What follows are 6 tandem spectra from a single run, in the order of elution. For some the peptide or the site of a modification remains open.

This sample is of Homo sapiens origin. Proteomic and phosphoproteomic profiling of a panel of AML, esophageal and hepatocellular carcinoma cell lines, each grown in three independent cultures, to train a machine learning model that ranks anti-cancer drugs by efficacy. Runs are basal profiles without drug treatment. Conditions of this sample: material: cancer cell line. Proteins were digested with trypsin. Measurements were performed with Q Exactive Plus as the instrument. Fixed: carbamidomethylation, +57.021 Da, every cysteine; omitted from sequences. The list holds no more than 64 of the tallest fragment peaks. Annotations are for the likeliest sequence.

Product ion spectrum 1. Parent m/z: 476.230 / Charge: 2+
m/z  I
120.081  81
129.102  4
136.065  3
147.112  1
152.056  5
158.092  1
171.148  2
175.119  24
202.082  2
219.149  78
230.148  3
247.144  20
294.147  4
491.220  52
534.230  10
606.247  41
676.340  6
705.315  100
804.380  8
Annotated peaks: {"y1 +R": 175.119, "y4 +SND": 491.220, "y5 +D": 606.247, "y6 +V": 705.315, "y7 +V": 804.380, "b2 +FV": 247.144, "y1-17": 158.092, "a2": 219.149, "int(SN)": 202.082, "imm(F)": 120.081}
Candidate: FVVDSNDR
Match probability: 99%

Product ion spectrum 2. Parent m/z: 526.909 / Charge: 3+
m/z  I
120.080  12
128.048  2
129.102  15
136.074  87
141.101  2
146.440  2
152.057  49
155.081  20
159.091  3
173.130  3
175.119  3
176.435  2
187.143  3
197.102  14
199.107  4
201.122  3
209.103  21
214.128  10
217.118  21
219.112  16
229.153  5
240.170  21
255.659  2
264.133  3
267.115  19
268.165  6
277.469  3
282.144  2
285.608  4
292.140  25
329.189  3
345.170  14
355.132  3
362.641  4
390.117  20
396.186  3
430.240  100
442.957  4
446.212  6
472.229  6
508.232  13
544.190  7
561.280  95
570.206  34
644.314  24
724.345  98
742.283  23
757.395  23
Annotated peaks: {"y2 +PT": 217.118, "y4 +GR": 430.240, "y5 +M": 561.280, "y6 +Y": 724.345, "b2 +AH": 209.103, "b3 +T(ph)": 390.117, "b7": 742.283, "y2-18": 199.107, "b3-98": 292.140, "b5-18": 570.206, "b5-18(2+)": 285.608, "b7-98": 644.314, "b7-18(2+)": 362.641, "b8-98": 757.395, "int(PG)": 155.081, "int(GR)": 214.128, "int(PGI)": 268.165, "int(MGR)": 345.170, "int(YMGR)": 508.232, "imm(Y)": 136.074}
Candidate: AHT(ph)PTPGIYMGRPT
Match probability: 98%

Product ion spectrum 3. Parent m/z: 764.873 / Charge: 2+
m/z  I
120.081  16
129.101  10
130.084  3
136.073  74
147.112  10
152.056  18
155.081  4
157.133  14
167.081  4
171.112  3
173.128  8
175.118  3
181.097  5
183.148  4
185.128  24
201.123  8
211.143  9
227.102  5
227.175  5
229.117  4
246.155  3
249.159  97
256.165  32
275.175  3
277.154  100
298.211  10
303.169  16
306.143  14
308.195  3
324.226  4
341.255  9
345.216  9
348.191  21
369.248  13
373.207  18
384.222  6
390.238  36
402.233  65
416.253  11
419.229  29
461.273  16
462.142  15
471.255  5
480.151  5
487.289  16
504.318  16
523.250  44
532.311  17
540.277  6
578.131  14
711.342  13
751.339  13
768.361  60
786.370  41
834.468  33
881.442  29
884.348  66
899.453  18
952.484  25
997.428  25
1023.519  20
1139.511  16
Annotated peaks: {"y1 +K": 147.112, "y4 +PSA": 402.233, "y9": 884.348, "y10 +L": 997.428, "y12 +AA": 1139.511, "b2 +YL": 277.154, "b3 +L": 390.238, "b4 +A": 461.273, "b5 +A": 532.311, "y1-18": 129.101, "y1-17": 130.084, "y2-17": 201.123, "y4-18": 384.222, "y5-98": 471.255, "y9-98": 786.370, "y10-98": 899.453, "a2": 249.159, "a5": 504.318, "int(LA-28)": 157.133, "int(LG)": 171.112, "int(LA)": 185.128, "int(LL)": 227.175, "int(LAA)": 256.165, "int(LLA)": 298.211, "int(LLAA)": 369.248, "imm(Y)": 136.073}
Candidate: YLLAALGGNSS(ph)PSAK
Match probability: 95%

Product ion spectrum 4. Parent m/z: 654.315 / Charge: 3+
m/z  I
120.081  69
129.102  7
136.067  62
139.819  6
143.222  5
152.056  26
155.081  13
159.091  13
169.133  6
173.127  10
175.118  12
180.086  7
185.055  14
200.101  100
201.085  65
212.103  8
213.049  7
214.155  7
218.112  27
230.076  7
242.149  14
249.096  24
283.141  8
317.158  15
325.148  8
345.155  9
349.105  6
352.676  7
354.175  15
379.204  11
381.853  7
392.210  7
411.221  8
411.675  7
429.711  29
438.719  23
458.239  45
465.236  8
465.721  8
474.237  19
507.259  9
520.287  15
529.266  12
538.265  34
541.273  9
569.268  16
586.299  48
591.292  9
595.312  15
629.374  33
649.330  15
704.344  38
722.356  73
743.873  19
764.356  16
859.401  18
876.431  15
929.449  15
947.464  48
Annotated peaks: {"y2 +QA": 218.112, "b3 +QHL": 379.204, "b5 +GA": 507.259, "b8 +TGG": 722.356, "b10 +PG": 876.431, "b10(2+)": 438.719, "b11 +A": 947.464, "b11(2+)": 474.237, "b12(2+) +Q": 538.265, "y2-18": 200.101, "y2-17": 201.085, "b2-17": 249.096, "b6-17": 591.292, "b8-18": 704.344, "b8-18(2+)": 352.676, "b10-17": 859.401, "b10-18(2+)": 429.711, "b11-18": 929.449, "b11-18(2+)": 465.236, "b11-17(2+)": 465.721, "b12-18(2+)": 529.266, "b13-17(2+)": 586.299, "int(GP)": 155.081, "int(GGP)": 212.103, "int(QL-28)": 214.155, "int(QL)": 242.149, "int(GPGA)": 283.141, "int(PGAQ)": 354.175, "imm(F)": 120.081}
Candidate: QHLGATGGPGAQLGAS(ph)FLQA
Match probability: 90%

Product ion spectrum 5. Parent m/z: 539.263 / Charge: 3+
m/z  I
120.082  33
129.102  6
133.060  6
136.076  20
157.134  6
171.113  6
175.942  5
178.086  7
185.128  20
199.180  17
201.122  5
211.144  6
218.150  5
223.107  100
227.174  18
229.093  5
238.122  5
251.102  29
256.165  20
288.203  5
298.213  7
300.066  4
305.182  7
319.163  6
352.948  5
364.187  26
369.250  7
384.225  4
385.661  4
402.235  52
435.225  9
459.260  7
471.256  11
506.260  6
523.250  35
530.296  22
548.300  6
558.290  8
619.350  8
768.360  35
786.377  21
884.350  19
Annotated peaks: {"y2 +AK": 218.150, "y3 +S": 305.182, "y4 +P": 402.235, "y7(2+) +NSS(ph)": 385.661, "y9 +GG": 884.350, "b2 +SY": 251.102, "b3 +L": 364.187, "b6 +LAA": 619.350, "y1-18": 129.102, "y2-17": 201.122, "y4-18": 384.225, "y5-98": 471.256, "y6-98": 558.290, "y9-98": 786.377, "b4-18": 459.260, "b5-18": 530.296, "a2": 223.107, "int(LA-28)": 157.134, "int(LG)": 171.113, "int(LA)": 185.128, "int(LL-28)": 199.180, "int(LL)": 227.174, "int(GGN)": 229.093, "int(LAA)": 256.165, "int(LLA)": 298.213, "int(LLAA)": 369.250, "imm(Y)": 136.076}
Candidate: SYLLAALGGNSS(ph)PSAK
Match probability: 90%
Other contenders: SYLLAALGGNS(ph)SPSAK, probability 10%
The fragments leave the site open.

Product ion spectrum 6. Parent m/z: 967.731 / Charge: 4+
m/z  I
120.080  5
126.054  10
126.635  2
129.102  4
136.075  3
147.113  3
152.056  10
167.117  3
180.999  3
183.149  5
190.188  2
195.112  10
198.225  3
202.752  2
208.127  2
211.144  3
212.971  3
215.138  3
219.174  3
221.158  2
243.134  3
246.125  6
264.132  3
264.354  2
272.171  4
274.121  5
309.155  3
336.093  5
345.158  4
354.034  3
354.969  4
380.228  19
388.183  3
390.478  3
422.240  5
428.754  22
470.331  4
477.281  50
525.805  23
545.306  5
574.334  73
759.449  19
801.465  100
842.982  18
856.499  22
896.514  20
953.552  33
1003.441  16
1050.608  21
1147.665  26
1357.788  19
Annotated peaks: {"y2 +PV": 215.138, "y7": 759.449, "y7(2+)": 380.228, "y8 +P": 856.499, "y8(2+)": 428.754, "y9 +P": 953.552, "y9(2+)": 477.281, "y10 +P": 1050.608, "y10(2+)": 525.805, "y11 +P": 1147.665, "y11(2+)": 574.334, "y13 +PL": 1357.788, "b2-18": 274.121, "b3-17": 388.183, "a2": 264.132, "int(PP-28)": 167.117, "int(PL-28)": 183.149, "int(PP)": 195.112, "int(PL)": 211.144, "int(LE)": 243.134, "int(PPQV)": 422.240, "imm(F)": 120.080, "imm(Y)": 136.075}
Candidate: QYLEAFATATASGVPNGEDS(ph)PPQVPLPPPPPPPPRPV
Match probability: 40%
Other contenders: QYLEAFATATAS(ph)GVPNGEDSPPQVPLPPPPPPPPRPV, probability 10%
The fragments leave the site open.